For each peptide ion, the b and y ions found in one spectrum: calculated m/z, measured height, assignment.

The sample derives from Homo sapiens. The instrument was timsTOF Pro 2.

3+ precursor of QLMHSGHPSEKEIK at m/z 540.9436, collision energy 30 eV
  415.735 ... 46 y7(2+)
  510.249 ... 51 b4
  556.291 ... 37 y10(2+)
  624.820 ... 100 y11(2+)
  690.340 ... 51 y12(2+)
  733.409 ... 50 y6
  746.882 ... 57 y13(2+)
  791.362 ... 23 b7
  830.462 ... 14 y7

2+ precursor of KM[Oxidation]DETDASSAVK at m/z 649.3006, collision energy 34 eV
  491.282 ... 60 y5
  520.207 ... 25 b4
  562.320 ... 27 y6
  677.346 ... 39 y7
  736.282 ... 69 b6
  778.394 ... 100 y8
  807.319 ... 48 b7
  894.351 ... 41 b8
  907.437 ... 48 y9
  981.383 ... 33 b9
  1022.464 ... 58 y10
  1052.420 ... 30 b10
  1151.489 ... 12 b11
  1169.499 ... 22 y11

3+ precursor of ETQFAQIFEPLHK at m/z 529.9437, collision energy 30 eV
  284.172 ... 43 y2
  359.156 ... 30 b3
  397.256 ... 89 y3
  494.309 ... 77 y4
  506.225 ... 68 b4
  506.285 ... 57 y8(2+)
  541.803 ... 65 y9(2+)
  577.262 ... 28 b5
  615.338 ... 68 y10(2+)
  623.351 ... 97 y5
  679.367 ... 100 y11(2+)
  705.320 ... 38 b6
  770.420 ... 72 y6
  883.504 ... 68 y7
  1011.562 ... 72 y8
  1082.599 ... 40 y9
  1229.668 ... 55 y10

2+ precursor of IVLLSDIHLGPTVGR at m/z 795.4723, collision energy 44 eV
  213.160 ... 41 b2
  326.244 ... 100 b3
  439.328 ... 44 b4
  526.360 ... 46 b5
  529.309 ... 79 y5
  586.331 ... 82 y6
  641.387 ... 80 b6
  699.415 ... 35 y7
  754.471 ... 54 b7
  836.474 ... 62 y8
  891.530 ... 71 b8
  949.558 ... 62 y9
  1004.614 ... 44 b9
  1061.635 ... 46 b10
  1064.585 ... 46 y10
  1151.617 ... 62 y11
  1158.688 ... 21 b11
  1264.701 ... 46 y12
  1358.804 ... 10 b13
  1377.785 ... 19 y13

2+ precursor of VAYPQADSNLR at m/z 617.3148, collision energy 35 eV
  334.176 ... 74 b3
  402.246 ... 87 y3
  489.278 ... 76 y4
  559.287 ... 60 b5
  604.305 ... 48 y5
  630.325 ... 55 b6
  675.342 ... 69 y6
  803.401 ... 45 y7
  900.453 ... 100 y8
  1063.517 ... 54 y9
  1134.554 ... 43 y10

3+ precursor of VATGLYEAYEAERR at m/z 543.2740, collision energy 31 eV
  272.160 ... 62 b3
  331.220 ... 43 y2
  512.246 ... 72 y8(2+)
  531.300 ... 59 y4
  593.778 ... 80 y9(2+)
  650.320 ... 44 y10(2+)
  678.831 ... 45 y11(2+)
  729.355 ... 100 y12(2+)
  764.873 ... 90 y13(2+)
  823.406 ... 48 y6
  894.443 ... 33 y7
  1023.485 ... 20 y8
  1186.549 ... 49 y9

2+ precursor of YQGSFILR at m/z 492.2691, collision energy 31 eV
  288.203 ... 65 y2
  292.129 ... 95 b2
  349.151 ... 74 b3
  401.287 ... 22 y3
  436.183 ... 34 b4
  548.355 ... 21 y4
  635.388 ... 49 y5
  692.409 ... 100 y6
  696.335 ... 78 b6
  820.468 ... 56 y7